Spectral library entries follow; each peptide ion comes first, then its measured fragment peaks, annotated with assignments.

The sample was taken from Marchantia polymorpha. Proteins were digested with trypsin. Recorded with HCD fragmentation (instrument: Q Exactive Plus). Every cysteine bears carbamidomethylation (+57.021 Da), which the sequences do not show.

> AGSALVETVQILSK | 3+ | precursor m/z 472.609
peak(101.071, 48) = a2;
peak(102.055, 60) = immonium E;
peak(120.080, 20);
peak(129.066, 38) = b2;
peak(129.102, 35) = y1-H2O;
peak(130.050, 12);
peak(130.086, 18) = y1-NH3;
peak(136.075, 14);
peak(147.112, 47) = y1;
peak(157.133, 16) = internal AL-CO;
peak(159.075, 11) = internal SA;
peak(173.128, 41) = internal TV-CO;
peak(175.118, 25);
peak(185.128, 18) = internal AL;
peak(185.164, 16) = internal LV-CO;
peak(197.128, 13);
peak(198.087, 44) = b3-H2O;
peak(201.122, 21) = internal TV;
peak(213.087, 13);
peak(213.159, 14) = internal LV;
peak(214.154, 16) = internal QI-CO;
peak(216.098, 34) = b3;
peak(216.133, 21) = y2-H2O;
peak(228.134, 22) = internal VQ;
peak(229.118, 17) = internal VE;
peak(234.144, 100) = y2;
peak(242.149, 13) = internal QI;
peak(269.123, 35) = b4-H2O;
peak(272.159, 19) = internal SAL;
peak(284.159, 13);
peak(285.683, 16) = y5-H2O++;
peak(287.134, 33) = b4;
peak(294.143, 11);
peak(301.186, 16);
peak(312.154, 13);
peak(329.181, 49) = internal TVQ;
peak(335.204, 40);
peak(337.185, 11);
peak(341.218, 14) = internal VQI;
peak(347.229, 63) = y3;
peak(354.214, 12);
peak(355.196, 20);
peak(355.235, 10) = internal QIL;
peak(372.223, 45) = a5;
peak(382.206, 34) = b5-H2O;
peak(400.217, 56) = b5;
peak(424.252, 12);
peak(428.250, 10);
peak(440.211, 16);
peak(442.263, 20) = internal TVQI;
peak(460.312, 54) = y4;
peak(481.273, 25) = b6-H2O;
peak(499.285, 15) = b6;
peak(553.295, 11);
peak(570.360, 28) = y5-H2O;
peak(571.350, 40);
peak(588.371, 76) = y5;
peak(669.401, 9);
peak(687.438, 42) = y6;
peak(711.365, 15) = b8-H2O;
peak(788.486, 60) = y7;
peak(899.514, 36) = y8-H2O;
peak(917.523, 33) = y8;
peak(998.584, 11) = y9-H2O
Match probability: 99%